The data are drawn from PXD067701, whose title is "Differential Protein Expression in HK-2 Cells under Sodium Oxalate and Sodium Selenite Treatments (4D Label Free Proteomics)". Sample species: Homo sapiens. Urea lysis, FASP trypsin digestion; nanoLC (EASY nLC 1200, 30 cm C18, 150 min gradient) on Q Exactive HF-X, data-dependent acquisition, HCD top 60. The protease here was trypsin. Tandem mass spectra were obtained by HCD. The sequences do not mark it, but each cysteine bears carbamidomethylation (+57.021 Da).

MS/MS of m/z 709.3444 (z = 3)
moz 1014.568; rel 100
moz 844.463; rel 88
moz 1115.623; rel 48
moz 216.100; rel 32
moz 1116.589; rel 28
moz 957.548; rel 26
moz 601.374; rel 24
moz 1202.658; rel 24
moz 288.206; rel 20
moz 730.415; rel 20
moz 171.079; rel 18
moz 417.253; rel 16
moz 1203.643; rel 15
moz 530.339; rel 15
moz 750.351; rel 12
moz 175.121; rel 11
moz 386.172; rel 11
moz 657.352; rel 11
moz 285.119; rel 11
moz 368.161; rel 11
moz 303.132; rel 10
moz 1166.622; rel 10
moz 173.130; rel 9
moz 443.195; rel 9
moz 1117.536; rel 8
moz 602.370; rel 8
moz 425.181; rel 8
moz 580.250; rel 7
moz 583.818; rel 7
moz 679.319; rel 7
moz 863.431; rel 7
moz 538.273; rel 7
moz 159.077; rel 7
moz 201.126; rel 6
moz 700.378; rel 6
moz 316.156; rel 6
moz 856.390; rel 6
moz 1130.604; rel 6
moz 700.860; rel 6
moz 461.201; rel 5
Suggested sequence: VTDVAYSHDGAFLAVCDASK (fairly confident)
Modifications: only the fixed ones | Elemental formula: C92H140N24O32S | Cleavages seen: 7 of 19 | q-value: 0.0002 | Protein: WD repeat-containing protein 1 (WDR1, O75083) | Protein's organism: Homo sapiens | Cleavage: one end was not made by the enzyme | Order not fixed by the main ion series: V1-T2, A5-F12, C16-K20
Assigned peaks:
ion	m/z
a2	173.130
b2	201.126
b3	316.156
y5	580.250
y6	679.319
y7	750.351
y16++	856.390
y8	863.431